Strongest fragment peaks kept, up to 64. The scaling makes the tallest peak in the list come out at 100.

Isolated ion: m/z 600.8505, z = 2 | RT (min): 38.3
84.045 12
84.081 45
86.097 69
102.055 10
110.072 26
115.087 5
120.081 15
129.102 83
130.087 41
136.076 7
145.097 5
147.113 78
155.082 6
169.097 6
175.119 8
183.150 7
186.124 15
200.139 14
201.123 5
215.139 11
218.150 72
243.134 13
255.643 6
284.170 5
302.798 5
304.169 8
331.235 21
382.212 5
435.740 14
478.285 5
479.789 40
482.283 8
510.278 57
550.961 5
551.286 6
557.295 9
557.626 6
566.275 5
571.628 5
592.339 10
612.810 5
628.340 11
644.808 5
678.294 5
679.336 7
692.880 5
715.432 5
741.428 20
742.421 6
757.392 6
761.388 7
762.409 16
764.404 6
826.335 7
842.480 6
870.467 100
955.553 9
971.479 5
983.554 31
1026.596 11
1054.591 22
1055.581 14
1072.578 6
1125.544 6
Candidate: LESRALAEIAK
Match confidence: 99%
Other possibilities: n/a
Elemental formula: C52H93N15O17
Calculated monoisotopic mass: 1199.6874 Da
Share of listed intensity explained: 68%
Bond coverage: 6 of 10
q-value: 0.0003
Source protein: Splicing factor, proline- and glutamine-rich (Sfpq, Q8VIJ6)
Position in protein: 331-341
Neutral mass: 1199.686 Da
Peak identities:
147.113: y1
218.150: y2
331.235: y3
715.432: y7
479.789: y9 2+
243.134: b2
741.428: b7
870.467: b8
435.740: b8 2+
983.554: b9
1054.591: b10
129.102: y1-H2O
130.087: y1-NH3
200.139: y2-H2O
201.123: y2-NH3
215.139: a2
955.553: a9
1026.596: a10
592.339: prec-NH3 2+
84.045: immonium E-H2O
84.081: immonium K-NH3
86.097: immonium L/I
102.055: immonium E

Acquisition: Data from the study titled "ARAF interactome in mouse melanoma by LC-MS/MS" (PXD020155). Species: Mus musculus. Recorded for this sample: strain: NRAS-mutated mouse melanoma cells; material: cultured melanoma cells; medium: HAM F-12 with 10% fetal bovine serum; extract: anti-ARAF immunoprecipitation, on-bead tryptic digest. Digestion protease: trypsin. Recorded with HCD fragmentation (instrument: Q Exactive HF-X).